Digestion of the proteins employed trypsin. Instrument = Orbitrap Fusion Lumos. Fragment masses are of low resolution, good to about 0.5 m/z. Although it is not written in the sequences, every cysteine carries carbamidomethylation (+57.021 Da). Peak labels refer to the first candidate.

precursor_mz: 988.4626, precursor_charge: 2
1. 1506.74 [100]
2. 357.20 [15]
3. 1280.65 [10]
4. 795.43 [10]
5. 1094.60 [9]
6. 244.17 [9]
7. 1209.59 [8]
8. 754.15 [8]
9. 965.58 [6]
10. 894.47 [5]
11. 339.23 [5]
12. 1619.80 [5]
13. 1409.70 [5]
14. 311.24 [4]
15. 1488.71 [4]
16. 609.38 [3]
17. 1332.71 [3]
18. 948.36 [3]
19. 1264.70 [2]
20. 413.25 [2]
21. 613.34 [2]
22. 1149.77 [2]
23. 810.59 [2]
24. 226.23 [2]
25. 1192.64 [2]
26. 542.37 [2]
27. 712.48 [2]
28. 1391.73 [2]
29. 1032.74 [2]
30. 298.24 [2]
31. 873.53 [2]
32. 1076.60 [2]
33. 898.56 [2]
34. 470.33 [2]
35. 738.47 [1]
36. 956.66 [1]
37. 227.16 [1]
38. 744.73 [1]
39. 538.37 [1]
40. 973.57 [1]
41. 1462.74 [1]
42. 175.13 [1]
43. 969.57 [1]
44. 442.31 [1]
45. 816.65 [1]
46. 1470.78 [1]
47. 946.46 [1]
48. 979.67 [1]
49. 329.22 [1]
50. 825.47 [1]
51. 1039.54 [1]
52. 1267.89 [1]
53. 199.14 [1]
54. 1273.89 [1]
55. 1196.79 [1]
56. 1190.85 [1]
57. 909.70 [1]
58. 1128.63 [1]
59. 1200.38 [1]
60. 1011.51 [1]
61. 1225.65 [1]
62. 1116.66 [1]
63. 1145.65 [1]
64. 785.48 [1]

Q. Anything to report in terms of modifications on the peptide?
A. No modification to report.

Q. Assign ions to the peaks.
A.
ion	m/z
y4	538.37
y5	609.38
y7	795.43
y8	894.47
y9	965.58
y10	1094.60
y11	1209.59
y12	1280.65
y13	1409.70
y14	1506.74
y14²⁺	754.15
y15	1619.80
b2	244.17
b3	357.20
b9	1011.51
y9-NH3	948.36
y14-H2O	1488.71
b3-H2O	339.23

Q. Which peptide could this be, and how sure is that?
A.
  ENLLPEADEAVGEAFTDR [0.99]

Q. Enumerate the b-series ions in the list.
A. b2, b3 and b9.